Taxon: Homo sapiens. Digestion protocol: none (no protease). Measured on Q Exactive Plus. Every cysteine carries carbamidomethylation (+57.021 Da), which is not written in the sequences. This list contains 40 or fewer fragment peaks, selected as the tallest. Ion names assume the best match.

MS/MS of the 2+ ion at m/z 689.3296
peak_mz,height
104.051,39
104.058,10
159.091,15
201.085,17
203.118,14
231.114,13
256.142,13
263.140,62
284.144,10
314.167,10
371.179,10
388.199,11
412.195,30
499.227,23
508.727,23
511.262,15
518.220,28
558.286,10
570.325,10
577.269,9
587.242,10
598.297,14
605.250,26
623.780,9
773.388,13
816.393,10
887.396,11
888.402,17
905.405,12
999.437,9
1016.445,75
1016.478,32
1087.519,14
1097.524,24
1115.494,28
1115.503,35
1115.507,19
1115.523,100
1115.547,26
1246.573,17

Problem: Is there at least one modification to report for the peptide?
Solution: Yes, it is modified: oxidation on M5.

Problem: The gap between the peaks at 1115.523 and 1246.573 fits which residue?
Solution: A gap of 131.050 fits methionine (M), residue mass 131.040.

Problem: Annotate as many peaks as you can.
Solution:
  263.140 y(2)
  773.388 y(6)
  201.085 b(2)
  314.167 b(3)
  518.220 b(5)
  605.250 b(6)
  888.402 b(8)
  1016.445 b(9)
  1115.523 b(10)
  1246.573 b(11)
  587.242 b(6)-H2O
  999.437 b(9)-NH3
  1097.524 b(10)-H2O
  1087.519 a(10)
  203.118 internal-VM-CO
  231.114 internal-VM
  412.195 internal-PWQ
  499.227 internal-SPWQ
  511.262 internal-PWQV
  104.051 imm(M)
  159.091 imm(W)

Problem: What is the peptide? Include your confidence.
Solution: AEIGM(ox)SPWQVML
P(correct): 0.99

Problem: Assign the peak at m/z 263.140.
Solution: Identity of m/z 263.140: y(2) - the last 2 residues (ML), charge 1+.